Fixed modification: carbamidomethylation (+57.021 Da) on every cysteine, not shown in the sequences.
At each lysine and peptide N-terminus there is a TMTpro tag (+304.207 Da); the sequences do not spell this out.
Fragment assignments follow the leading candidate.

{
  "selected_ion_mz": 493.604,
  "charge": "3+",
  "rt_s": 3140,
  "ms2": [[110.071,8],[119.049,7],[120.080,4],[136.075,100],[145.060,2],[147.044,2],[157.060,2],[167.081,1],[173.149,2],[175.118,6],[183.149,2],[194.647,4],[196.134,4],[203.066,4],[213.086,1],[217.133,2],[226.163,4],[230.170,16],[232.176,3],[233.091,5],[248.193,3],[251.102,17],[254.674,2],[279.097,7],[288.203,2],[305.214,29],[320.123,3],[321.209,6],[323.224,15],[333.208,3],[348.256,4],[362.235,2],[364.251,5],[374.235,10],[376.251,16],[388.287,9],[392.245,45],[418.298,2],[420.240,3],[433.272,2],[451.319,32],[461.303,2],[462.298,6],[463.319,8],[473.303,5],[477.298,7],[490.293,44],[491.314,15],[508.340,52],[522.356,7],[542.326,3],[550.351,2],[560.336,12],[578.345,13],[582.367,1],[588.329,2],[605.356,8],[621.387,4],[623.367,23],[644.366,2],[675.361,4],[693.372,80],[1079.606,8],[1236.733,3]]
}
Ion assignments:
m/z 451.319: y(1)
m/z 226.163: y(1) 2+
m/z 508.340: y(2)
m/z 254.674: y(2) 2+
m/z 623.367: y(3)
m/z 392.245: b(1)
m/z 491.314: b(2)
m/z 578.345: b(3)
m/z 693.372: b(4)
m/z 605.356: y(3)-H2O
m/z 473.303: b(2)-H2O
m/z 560.336: b(3)-H2O
m/z 675.361: b(4)-H2O
m/z 364.251: a(1)
m/z 463.319: a(2)
m/z 550.351: a(3)
m/z 203.066: SD internal
m/z 251.102: DY-CO internal
m/z 279.097: DY internal
m/z 136.075: immonium Y
m/z 305.214: tag ion
Proposed peptide: SVSDYDGK (confidence 99%)
Modified residues: only the fixed ones; Matched intensity: 66%; Backbone bonds with an ion: 7 of 7; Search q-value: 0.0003; Protein match: Protein disulfide-isomerase (P4hb, P09103); Protein positions: 266-273; Organism: Mus musculus; Observed mass: 1477.790 Da

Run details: Organism: Mus musculus. The sample: material: chondrocytes; extract: total protein (unenriched); fraction: 10. The enzyme used for digestion was trypsin. Data were collected on Orbitrap Fusion Lumos.